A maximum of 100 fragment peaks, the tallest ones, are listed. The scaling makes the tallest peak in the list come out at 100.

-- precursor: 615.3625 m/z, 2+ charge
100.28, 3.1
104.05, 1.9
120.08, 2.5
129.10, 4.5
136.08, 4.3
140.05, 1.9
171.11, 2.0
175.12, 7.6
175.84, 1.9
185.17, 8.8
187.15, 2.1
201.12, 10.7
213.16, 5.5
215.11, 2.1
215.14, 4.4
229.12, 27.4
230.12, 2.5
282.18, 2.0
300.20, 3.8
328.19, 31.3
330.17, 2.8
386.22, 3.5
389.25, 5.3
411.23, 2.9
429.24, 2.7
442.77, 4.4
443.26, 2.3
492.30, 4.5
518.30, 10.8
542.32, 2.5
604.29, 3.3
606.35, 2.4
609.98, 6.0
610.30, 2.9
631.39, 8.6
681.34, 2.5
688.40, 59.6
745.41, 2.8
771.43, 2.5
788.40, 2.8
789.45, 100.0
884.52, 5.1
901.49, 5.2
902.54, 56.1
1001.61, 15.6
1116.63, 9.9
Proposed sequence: LDVLTGLETIR 99%
Modifications: none
Precursor mass error: +6.3 ppm
Explained intensity: 86%
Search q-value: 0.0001
From protein: Adenylosuccinate synthetase (purA, A0A1M6D4E7)
Observed mass: 1228.710 Da
Order not fixed by the main ion series: G6-L7, T9-I10
What each peak is:
* 175.12 = y1
* 389.25 = y3
* 518.30 = y4
* 688.40 = y6
* 789.45 = y7
* 902.54 = y8
* 1001.61 = y9
* 1116.63 = y10
* 229.12 = b2
* 328.19 = b3
* 542.32 = b5
* 771.43 = y7-H2O
* 386.22 = y7-H2O++
* 884.52 = y8-H2O
* 442.77 = y8-H2O++
* 443.26 = y8-NH3++
* 492.30 = y9-H2O++
* 201.12 = a2
* 300.20 = a3
* 606.35 = p-H2O++
* 171.11 = internal GL
* 185.17 = internal VL-CO
* 187.15 = internal LT-CO
* 213.16 = internal VL
* 215.11 = internal DV
* 215.14 = internal LT
* 429.24 = internal DVLT

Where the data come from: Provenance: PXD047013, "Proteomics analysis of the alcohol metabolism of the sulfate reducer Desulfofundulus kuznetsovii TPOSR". The sample was obtained from Desulfofundulus sp. TPOSR. Experimental condition: strain: TPOSR (DSM 110707); genome: GCF_011393055.1; material: cells; treatment: lactate (20 mM) as electron donor; time: mid-exponential phase. Protease: trypsin. The instrument was Orbitrap Exploris 480, and the fragmentation method was HCD.